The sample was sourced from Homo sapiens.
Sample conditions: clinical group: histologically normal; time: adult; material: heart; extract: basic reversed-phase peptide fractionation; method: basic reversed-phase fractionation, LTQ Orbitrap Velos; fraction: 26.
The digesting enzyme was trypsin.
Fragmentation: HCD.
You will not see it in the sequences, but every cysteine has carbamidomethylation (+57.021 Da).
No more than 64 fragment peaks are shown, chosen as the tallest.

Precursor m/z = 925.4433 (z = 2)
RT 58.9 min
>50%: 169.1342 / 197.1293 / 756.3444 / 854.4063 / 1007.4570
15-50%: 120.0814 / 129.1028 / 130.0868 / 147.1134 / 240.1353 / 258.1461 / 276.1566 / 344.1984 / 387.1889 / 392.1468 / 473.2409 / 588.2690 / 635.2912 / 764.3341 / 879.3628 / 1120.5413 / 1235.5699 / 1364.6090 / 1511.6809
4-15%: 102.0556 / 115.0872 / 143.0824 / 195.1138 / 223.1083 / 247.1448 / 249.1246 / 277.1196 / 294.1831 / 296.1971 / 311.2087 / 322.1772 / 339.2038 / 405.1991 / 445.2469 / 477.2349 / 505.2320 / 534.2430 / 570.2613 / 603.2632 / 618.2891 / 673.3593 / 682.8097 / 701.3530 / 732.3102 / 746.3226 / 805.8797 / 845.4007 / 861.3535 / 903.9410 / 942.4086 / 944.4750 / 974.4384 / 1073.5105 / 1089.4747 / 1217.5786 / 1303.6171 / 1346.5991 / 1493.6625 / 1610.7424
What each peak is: y1 +K (147.1134) | y2 +E (276.1566) | y3 +E (405.1991) | y4 +E (534.2430) | y5 +T (635.2912) | y6 +E (764.3341) | y7 +D (879.3628) | y8 +K (1007.4570) | y9 +I (1120.5413) | y10 +D (1235.5699) | y10++ (618.2891) | y11 +E (1364.6090) | y11++ (682.8097) | y12 +F (1511.6809) | y12++ (756.3444) | y13 +V (1610.7424) | y13++ (805.8797) | y14++ +P (854.4063) | b1 +(+43.01)-V (143.0824) | b2 +P (240.1353) | b3 +V (339.2038) | y1-H2O (129.1028) | y1-NH3 (130.0868) | y2-H2O (258.1461) | y3-H2O (387.1889) | y6-H2O (746.3226) | y7-H2O (861.3535) | y11-H2O (1346.5991) | y12-H2O (1493.6625) | y14-H2O++ (845.4007) | a1 (115.0872) | a3 (311.2087) | internal PV-CO (169.1342) | internal PV (197.1293) | internal VF (247.1448) | internal FE-CO (249.1246) | internal FE (277.1196) | internal PVF (344.1984) | internal FED (392.1468) | internal PVFE (473.2409) | internal FEDI (505.2320) | internal PVFED (588.2690) | internal PVFEDI (701.3530) | imm. E (102.0556) | imm. F (120.0814)
Match: (+43.01)-VPVFEDIKDETEEEK (prob. 0.99)
Modified residues: carbamylation on the N-terminus | Formula: C80H124N18O32 | Matched intensity: 89% | Cleavages seen: 14 of 14 | Neutral mass: 1848.872 Da | Stretches of unproven order: none